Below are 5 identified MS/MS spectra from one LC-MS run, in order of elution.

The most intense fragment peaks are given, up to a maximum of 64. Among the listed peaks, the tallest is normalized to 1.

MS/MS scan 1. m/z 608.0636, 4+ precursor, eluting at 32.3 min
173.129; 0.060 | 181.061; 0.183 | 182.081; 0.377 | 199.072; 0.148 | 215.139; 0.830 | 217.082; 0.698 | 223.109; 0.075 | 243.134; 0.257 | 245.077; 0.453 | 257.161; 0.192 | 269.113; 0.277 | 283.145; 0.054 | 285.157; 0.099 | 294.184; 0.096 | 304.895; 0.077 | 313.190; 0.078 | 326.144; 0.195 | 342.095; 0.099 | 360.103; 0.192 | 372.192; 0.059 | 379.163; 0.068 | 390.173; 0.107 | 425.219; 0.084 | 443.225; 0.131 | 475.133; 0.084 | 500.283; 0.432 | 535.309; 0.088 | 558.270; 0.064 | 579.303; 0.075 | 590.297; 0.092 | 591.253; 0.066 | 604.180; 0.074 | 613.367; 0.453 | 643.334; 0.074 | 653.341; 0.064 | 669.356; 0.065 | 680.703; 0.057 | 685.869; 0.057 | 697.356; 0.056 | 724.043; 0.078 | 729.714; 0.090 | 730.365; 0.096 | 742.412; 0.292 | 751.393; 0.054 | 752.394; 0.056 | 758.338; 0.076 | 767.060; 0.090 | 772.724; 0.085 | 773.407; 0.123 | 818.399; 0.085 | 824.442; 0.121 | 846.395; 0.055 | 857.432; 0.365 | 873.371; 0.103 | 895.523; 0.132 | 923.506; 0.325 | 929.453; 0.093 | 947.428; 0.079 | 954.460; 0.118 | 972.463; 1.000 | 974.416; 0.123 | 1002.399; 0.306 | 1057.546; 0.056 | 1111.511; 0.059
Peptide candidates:
1) LEM(+15.99)IGRNETPSKKAKFWQSY, highly likely, 90%
Calculated monoisotopic mass: 2428.2209 Da
Observed mass: 2428.225 Da
Peak assignments:
173.129; 0.060 (unassigned) | 181.061; 0.183 (unassigned) | 182.081; 0.377 (y1) | 199.072; 0.148 (unassigned) | 215.139; 0.830 (a2) | 217.082; 0.698 (unassigned) | 223.109; 0.075 (unassigned) | 243.134; 0.257 (b2) | 245.077; 0.453 (unassigned) | 257.161; 0.192 (unassigned) | 269.113; 0.277 (y2) | 283.145; 0.054 (unassigned) | 285.157; 0.099 (unassigned) | 294.184; 0.096 (unassigned) | 304.895; 0.077 (unassigned) | 313.190; 0.078 (unassigned) | 326.144; 0.195 (unassigned) | 342.095; 0.099 (unassigned) | 360.103; 0.192 (unassigned) | 372.192; 0.059 (unassigned) | 379.163; 0.068 (y3-H2O) | 390.173; 0.107 (b3) | 425.219; 0.084 (unassigned) | 443.225; 0.131 (unassigned) | 475.133; 0.084 (unassigned) | 500.283; 0.432 (unassigned) | 535.309; 0.088 (unassigned) | 558.270; 0.064 (unassigned) | 579.303; 0.075 (unassigned) | 590.297; 0.092 (unassigned) | 591.253; 0.066 (unassigned) | 604.180; 0.074 (unassigned) | 613.367; 0.453 (unassigned) | 643.334; 0.074 (unassigned) | 653.341; 0.064 (unassigned) | 669.356; 0.065 (unassigned) | 680.703; 0.057 (y17+++) | 685.869; 0.057 (unassigned) | 697.356; 0.056 (unassigned) | 724.043; 0.078 (unassigned) | 729.714; 0.090 (y18+++) | 730.365; 0.096 (unassigned) | 742.412; 0.292 (unassigned) | 751.393; 0.054 (unassigned) | 752.394; 0.056 (unassigned) | 758.338; 0.076 (unassigned) | 767.060; 0.090 (unassigned) | 772.724; 0.085 (y19+++) | 773.407; 0.123 (unassigned) | 818.399; 0.085 (unassigned) | 824.442; 0.121 (unassigned) | 846.395; 0.055 (unassigned) | 857.432; 0.365 (y14++) | 873.371; 0.103 (unassigned) | 895.523; 0.132 (unassigned) | 923.506; 0.325 (unassigned) | 929.453; 0.093 (y7) | 947.428; 0.079 (unassigned) | 954.460; 0.118 (unassigned) | 972.463; 1.000 (unassigned) | 974.416; 0.123 (unassigned) | 1002.399; 0.306 (unassigned) | 1057.546; 0.056 (y8) | 1111.511; 0.059 (unassigned)

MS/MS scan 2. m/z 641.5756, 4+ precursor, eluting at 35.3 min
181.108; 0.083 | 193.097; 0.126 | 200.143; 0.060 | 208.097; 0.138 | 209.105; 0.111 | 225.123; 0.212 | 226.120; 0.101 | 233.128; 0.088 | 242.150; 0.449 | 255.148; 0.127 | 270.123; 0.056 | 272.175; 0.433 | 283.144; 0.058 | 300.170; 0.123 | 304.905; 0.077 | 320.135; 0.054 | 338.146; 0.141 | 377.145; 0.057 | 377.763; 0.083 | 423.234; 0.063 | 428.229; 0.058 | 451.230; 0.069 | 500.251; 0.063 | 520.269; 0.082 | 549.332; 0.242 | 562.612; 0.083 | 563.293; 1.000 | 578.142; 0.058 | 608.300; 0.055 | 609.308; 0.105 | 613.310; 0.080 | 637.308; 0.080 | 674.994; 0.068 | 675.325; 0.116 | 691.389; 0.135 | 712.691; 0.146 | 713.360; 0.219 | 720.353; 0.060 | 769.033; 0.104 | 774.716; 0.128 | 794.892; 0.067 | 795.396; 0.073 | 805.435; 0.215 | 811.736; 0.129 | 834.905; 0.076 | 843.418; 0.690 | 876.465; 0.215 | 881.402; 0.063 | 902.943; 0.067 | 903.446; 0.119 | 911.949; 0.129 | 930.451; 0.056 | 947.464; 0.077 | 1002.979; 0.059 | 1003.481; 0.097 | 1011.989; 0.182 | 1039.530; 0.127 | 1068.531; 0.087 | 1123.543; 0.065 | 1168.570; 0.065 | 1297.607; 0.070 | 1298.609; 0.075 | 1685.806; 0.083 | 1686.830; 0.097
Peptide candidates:
1) LQWIEAHPYKEEYANKPQRY, almost certain, 99%
Calculated monoisotopic mass: 2562.2656 Da
Observed mass: 2562.273 Da
Peak assignments:
181.108; 0.083 (int AH-CO) | 193.097; 0.126 (unassigned) | 200.143; 0.060 (unassigned) | 208.097; 0.138 (unassigned) | 209.105; 0.111 (int AH) | 225.123; 0.212 (b2-NH3) | 226.120; 0.101 (int PQ) | 233.128; 0.088 (unassigned) | 242.150; 0.449 (b2) | 255.148; 0.127 (unassigned) | 270.123; 0.056 (unassigned) | 272.175; 0.433 (int WI-CO) | 283.144; 0.058 (unassigned) | 300.170; 0.123 (int WI) | 304.905; 0.077 (unassigned) | 320.135; 0.054 (int EAH-H2O) | 338.146; 0.141 (int EAH) | 377.145; 0.057 (unassigned) | 377.763; 0.083 (unassigned) | 423.234; 0.063 (unassigned) | 428.229; 0.058 (b3) | 451.230; 0.069 (int IEAH) | 500.251; 0.063 (int WIEA) | 520.269; 0.082 (y8++) | 549.332; 0.242 (unassigned) | 562.612; 0.083 (y13+++) | 563.293; 1.000 (y4) | 578.142; 0.058 (unassigned) | 608.300; 0.055 (y14+++) | 609.308; 0.105 (unassigned) | 613.310; 0.080 (unassigned) | 637.308; 0.080 (unassigned) | 674.994; 0.068 (y16+++) | 675.325; 0.116 (y16+++ isotope) | 691.389; 0.135 (y5) | 712.691; 0.146 (y17+++) | 713.360; 0.219 (y11++) | 720.353; 0.060 (unassigned) | 769.033; 0.104 (unassigned) | 774.716; 0.128 (y18+++) | 794.892; 0.067 (y12++) | 795.396; 0.073 (y12++ isotope) | 805.435; 0.215 (y6) | 811.736; 0.129 (unassigned) | 834.905; 0.076 (y13-NH3++) | 843.418; 0.690 (y13++) | 876.465; 0.215 (y7) | 881.402; 0.063 (unassigned) | 902.943; 0.067 (y14-H2O++) | 903.446; 0.119 (y14-H2O++ isotope) | 911.949; 0.129 (y14++) | 930.451; 0.056 (unassigned) | 947.464; 0.077 (y15++) | 1002.979; 0.059 (y16-H2O++) | 1003.481; 0.097 (y16-NH3++) | 1011.989; 0.182 (y16++) | 1039.530; 0.127 (y8) | 1068.531; 0.087 (y17++) | 1123.543; 0.065 (unassigned) | 1168.570; 0.065 (y9) | 1297.607; 0.070 (y10) | 1298.609; 0.075 (y10 isotope) | 1685.806; 0.083 (unassigned) | 1686.830; 0.097 (unassigned)

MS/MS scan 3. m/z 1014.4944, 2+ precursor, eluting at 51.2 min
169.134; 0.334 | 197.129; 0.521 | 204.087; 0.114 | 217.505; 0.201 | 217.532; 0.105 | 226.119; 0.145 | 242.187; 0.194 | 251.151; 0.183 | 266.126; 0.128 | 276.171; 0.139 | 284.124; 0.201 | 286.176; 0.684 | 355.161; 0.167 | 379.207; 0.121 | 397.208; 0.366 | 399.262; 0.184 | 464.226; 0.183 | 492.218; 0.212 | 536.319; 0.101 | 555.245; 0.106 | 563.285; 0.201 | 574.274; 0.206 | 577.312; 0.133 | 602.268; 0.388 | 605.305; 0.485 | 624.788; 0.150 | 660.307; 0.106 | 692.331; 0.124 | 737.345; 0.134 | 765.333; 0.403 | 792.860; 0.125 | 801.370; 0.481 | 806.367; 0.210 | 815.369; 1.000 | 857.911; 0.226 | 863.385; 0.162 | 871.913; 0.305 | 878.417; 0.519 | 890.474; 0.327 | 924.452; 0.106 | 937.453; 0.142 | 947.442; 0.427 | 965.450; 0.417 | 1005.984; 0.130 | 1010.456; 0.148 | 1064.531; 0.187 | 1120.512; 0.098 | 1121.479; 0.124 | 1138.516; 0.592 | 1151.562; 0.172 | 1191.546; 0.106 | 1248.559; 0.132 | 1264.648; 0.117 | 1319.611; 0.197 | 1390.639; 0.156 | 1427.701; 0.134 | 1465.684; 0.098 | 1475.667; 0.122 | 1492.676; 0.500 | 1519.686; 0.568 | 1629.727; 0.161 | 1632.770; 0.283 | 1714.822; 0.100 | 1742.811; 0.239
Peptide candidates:
1) KFTADENGFQPEGAHLPVA, almost certain, 99%
Calculated monoisotopic mass: 2026.9749 Da
Observed mass: 2026.974 Da
Peak assignments:
169.134; 0.334 (unassigned) | 197.129; 0.521 (unassigned) | 204.087; 0.114 (unassigned) | 217.505; 0.201 (unassigned) | 217.532; 0.105 (unassigned) | 226.119; 0.145 (unassigned) | 242.187; 0.194 (unassigned) | 251.151; 0.183 (unassigned) | 266.126; 0.128 (int GAH) | 276.171; 0.139 (b2) | 284.124; 0.201 (int PEG) | 286.176; 0.684 (y3) | 355.161; 0.167 (int QPE) | 379.207; 0.121 (int GAHL) | 397.208; 0.366 (unassigned) | 399.262; 0.184 (y4) | 464.226; 0.183 (unassigned) | 492.218; 0.212 (int PEGAH) | 536.319; 0.101 (y5) | 555.245; 0.106 (unassigned) | 563.285; 0.201 (b5) | 574.274; 0.206 (unassigned) | 577.312; 0.133 (unassigned) | 602.268; 0.388 (unassigned) | 605.305; 0.485 (int PEGAHL) | 624.788; 0.150 (unassigned) | 660.307; 0.106 (unassigned) | 692.331; 0.124 (b6) | 737.345; 0.134 (unassigned) | 765.333; 0.403 (unassigned) | 792.860; 0.125 (unassigned) | 801.370; 0.481 (unassigned) | 806.367; 0.210 (b7) | 815.369; 1.000 (b15++) | 857.911; 0.226 (unassigned) | 863.385; 0.162 (b8) | 871.913; 0.305 (b16++) | 878.417; 0.519 (unassigned) | 890.474; 0.327 (y9) | 924.452; 0.106 (unassigned) | 937.453; 0.142 (unassigned) | 947.442; 0.427 (unassigned) | 965.450; 0.417 (unassigned) | 1005.984; 0.130 (parent-NH3++) | 1010.456; 0.148 (b9) | 1064.531; 0.187 (unassigned) | 1120.512; 0.098 (b10-H2O) | 1121.479; 0.124 (b10-NH3) | 1138.516; 0.592 (b10) | 1151.562; 0.172 (unassigned) | 1191.546; 0.106 (unassigned) | 1248.559; 0.132 (unassigned) | 1264.648; 0.117 (unassigned) | 1319.611; 0.197 (unassigned) | 1390.639; 0.156 (unassigned) | 1427.701; 0.134 (unassigned) | 1465.684; 0.098 (unassigned) | 1475.667; 0.122 (unassigned) | 1492.676; 0.500 (b14) | 1519.686; 0.568 (unassigned) | 1629.727; 0.161 (b15) | 1632.770; 0.283 (unassigned) | 1714.822; 0.100 (a16) | 1742.811; 0.239 (b16)

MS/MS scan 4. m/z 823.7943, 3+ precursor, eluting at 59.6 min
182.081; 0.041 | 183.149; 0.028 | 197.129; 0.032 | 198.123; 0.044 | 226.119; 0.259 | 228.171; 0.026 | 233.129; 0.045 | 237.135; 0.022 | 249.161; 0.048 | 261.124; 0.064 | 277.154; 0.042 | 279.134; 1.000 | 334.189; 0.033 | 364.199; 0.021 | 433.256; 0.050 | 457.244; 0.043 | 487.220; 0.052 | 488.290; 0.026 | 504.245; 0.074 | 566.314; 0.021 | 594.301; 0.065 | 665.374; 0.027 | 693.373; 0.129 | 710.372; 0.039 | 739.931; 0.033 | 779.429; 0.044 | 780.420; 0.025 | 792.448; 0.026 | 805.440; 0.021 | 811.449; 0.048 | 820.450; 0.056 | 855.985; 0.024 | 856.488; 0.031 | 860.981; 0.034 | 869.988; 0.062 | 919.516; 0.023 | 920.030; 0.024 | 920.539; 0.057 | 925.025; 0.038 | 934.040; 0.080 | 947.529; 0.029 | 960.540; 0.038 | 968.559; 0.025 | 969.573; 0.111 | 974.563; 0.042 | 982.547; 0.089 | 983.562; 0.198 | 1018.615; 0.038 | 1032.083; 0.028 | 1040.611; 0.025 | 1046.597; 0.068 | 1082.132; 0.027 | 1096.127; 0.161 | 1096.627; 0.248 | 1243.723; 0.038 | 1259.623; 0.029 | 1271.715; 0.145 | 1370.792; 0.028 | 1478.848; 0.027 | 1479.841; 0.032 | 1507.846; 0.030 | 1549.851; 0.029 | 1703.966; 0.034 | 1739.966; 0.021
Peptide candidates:
1) KVPYPVHVPVDRPVPVSVPQPY, highly likely, 90%
Calculated monoisotopic mass: 2468.3580 Da
Observed mass: 2468.361 Da
Peak assignments:
182.081; 0.041 (y1) | 183.149; 0.028 (unassigned) | 197.129; 0.032 (int VP) | 198.123; 0.044 (int PQ-CO) | 226.119; 0.259 (int PQ) | 228.171; 0.026 (b2) | 233.129; 0.045 (unassigned) | 237.135; 0.022 (int VH) | 249.161; 0.048 (unassigned) | 261.124; 0.064 (y2-H2O) | 277.154; 0.042 (unassigned) | 279.134; 1.000 (y2) | 334.189; 0.033 (b6-NH3++) | 364.199; 0.021 (unassigned) | 433.256; 0.050 (int PVHV) | 457.244; 0.043 (int VPYP) | 487.220; 0.052 (y4-NH3) | 488.290; 0.026 (b4) | 504.245; 0.074 (y4) | 566.314; 0.021 (unassigned) | 594.301; 0.065 (int PYPVH) | 665.374; 0.027 (unassigned) | 693.373; 0.129 (int PYPVHV) | 710.372; 0.039 (unassigned) | 739.931; 0.033 (unassigned) | 779.429; 0.044 (unassigned) | 780.420; 0.025 (unassigned) | 792.448; 0.026 (b14++) | 805.440; 0.021 (unassigned) | 811.449; 0.048 (unassigned) | 820.450; 0.056 (unassigned) | 855.985; 0.024 (unassigned) | 856.488; 0.031 (unassigned) | 860.981; 0.034 (unassigned) | 869.988; 0.062 (unassigned) | 919.516; 0.023 (unassigned) | 920.030; 0.024 (unassigned) | 920.539; 0.057 (b8) | 925.025; 0.038 (b17-H2O++) | 934.040; 0.080 (b17++) | 947.529; 0.029 (unassigned) | 960.540; 0.038 (unassigned) | 968.559; 0.025 (unassigned) | 969.573; 0.111 (unassigned) | 974.563; 0.042 (b18-H2O++) | 982.547; 0.089 (y18-H2O++) | 983.562; 0.198 (b18++) | 1018.615; 0.038 (unassigned) | 1032.083; 0.028 (b19++) | 1040.611; 0.025 (unassigned) | 1046.597; 0.068 (unassigned) | 1082.132; 0.027 (unassigned) | 1096.127; 0.161 (b20++) | 1096.627; 0.248 (b20++ isotope) | 1243.723; 0.038 (unassigned) | 1259.623; 0.029 (unassigned) | 1271.715; 0.145 (unassigned) | 1370.792; 0.028 (unassigned) | 1478.848; 0.027 (unassigned) | 1479.841; 0.032 (unassigned) | 1507.846; 0.030 (unassigned) | 1549.851; 0.029 (y14) | 1703.966; 0.034 (unassigned) | 1739.966; 0.021 (unassigned)

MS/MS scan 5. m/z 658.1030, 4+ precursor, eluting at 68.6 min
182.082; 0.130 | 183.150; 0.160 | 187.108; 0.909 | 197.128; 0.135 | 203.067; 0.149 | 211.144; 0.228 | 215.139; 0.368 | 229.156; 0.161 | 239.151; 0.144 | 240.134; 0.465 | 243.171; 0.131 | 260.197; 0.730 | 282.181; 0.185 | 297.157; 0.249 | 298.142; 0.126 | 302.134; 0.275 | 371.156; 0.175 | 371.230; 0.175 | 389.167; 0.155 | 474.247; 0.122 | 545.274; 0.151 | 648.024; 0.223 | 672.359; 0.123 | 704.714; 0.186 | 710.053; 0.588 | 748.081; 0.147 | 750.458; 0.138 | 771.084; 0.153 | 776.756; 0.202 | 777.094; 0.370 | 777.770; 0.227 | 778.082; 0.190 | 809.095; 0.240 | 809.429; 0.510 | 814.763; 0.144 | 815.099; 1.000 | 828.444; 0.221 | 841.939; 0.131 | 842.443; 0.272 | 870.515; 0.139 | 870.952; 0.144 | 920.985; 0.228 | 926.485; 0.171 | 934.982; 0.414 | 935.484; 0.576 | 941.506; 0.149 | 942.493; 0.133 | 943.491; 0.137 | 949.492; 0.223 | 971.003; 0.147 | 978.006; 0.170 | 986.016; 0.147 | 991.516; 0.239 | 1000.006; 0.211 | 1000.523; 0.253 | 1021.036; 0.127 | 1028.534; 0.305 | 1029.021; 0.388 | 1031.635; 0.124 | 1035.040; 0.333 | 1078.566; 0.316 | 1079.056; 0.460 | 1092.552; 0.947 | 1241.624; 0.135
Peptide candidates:
1) SVDSLWGRLQGLDRVGTGWTGQKL, highly likely, 90%
Calculated monoisotopic mass: 2628.3772 Da
Observed mass: 2628.383 Da
Peak assignments:
182.082; 0.130 (unassigned) | 183.150; 0.160 (unassigned) | 187.108; 0.909 (b2) | 197.128; 0.135 (unassigned) | 203.067; 0.149 (unassigned) | 211.144; 0.228 (unassigned) | 215.139; 0.368 (unassigned) | 229.156; 0.161 (unassigned) | 239.151; 0.144 (unassigned) | 240.134; 0.465 (unassigned) | 243.171; 0.131 (y2-NH3) | 260.197; 0.730 (y2) | 282.181; 0.185 (unassigned) | 297.157; 0.249 (unassigned) | 298.142; 0.126 (unassigned) | 302.134; 0.275 (b3) | 371.156; 0.175 (b4-H2O) | 371.230; 0.175 (y3-NH3) | 389.167; 0.155 (b4) | 474.247; 0.122 (y9++) | 545.274; 0.151 (unassigned) | 648.024; 0.223 (y18+++) | 672.359; 0.123 (unassigned) | 704.714; 0.186 (unassigned) | 710.053; 0.588 (y19+++) | 748.081; 0.147 (unassigned) | 750.458; 0.138 (unassigned) | 771.084; 0.153 (unassigned) | 776.756; 0.202 (y21+++) | 777.094; 0.370 (y21+++ isotope) | 777.770; 0.227 (unassigned) | 778.082; 0.190 (unassigned) | 809.095; 0.240 (unassigned) | 809.429; 0.510 (unassigned) | 814.763; 0.144 (unassigned) | 815.099; 1.000 (y22+++) | 828.444; 0.221 (unassigned) | 841.939; 0.131 (b15++) | 842.443; 0.272 (unassigned) | 870.515; 0.139 (unassigned) | 870.952; 0.144 (unassigned) | 920.985; 0.228 (b17++) | 926.485; 0.171 (unassigned) | 934.982; 0.414 (unassigned) | 935.484; 0.576 (unassigned) | 941.506; 0.149 (unassigned) | 942.493; 0.133 (unassigned) | 943.491; 0.137 (unassigned) | 949.492; 0.223 (b18++) | 971.003; 0.147 (unassigned) | 978.006; 0.170 (unassigned) | 986.016; 0.147 (unassigned) | 991.516; 0.239 (unassigned) | 1000.006; 0.211 (unassigned) | 1000.523; 0.253 (unassigned) | 1021.036; 0.127 (unassigned) | 1028.534; 0.305 (unassigned) | 1029.021; 0.388 (unassigned) | 1031.635; 0.124 (unassigned) | 1035.040; 0.333 (unassigned) | 1078.566; 0.316 (unassigned) | 1079.056; 0.460 (unassigned) | 1092.552; 0.947 (unassigned) | 1241.624; 0.135 (unassigned)

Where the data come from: organism=Hermetia illucens. Conditions of this sample: material: whole larvae; time: fifth-instar larvae, 24 h after challenge; treatment: untreated control; extract: 8 M urea lysate, ultrafiltration filtrate (peptides). Which protease was used? None; the peptides were measured undigested. Instrument and fragmentation method: Q Exactive HF-X, HCD.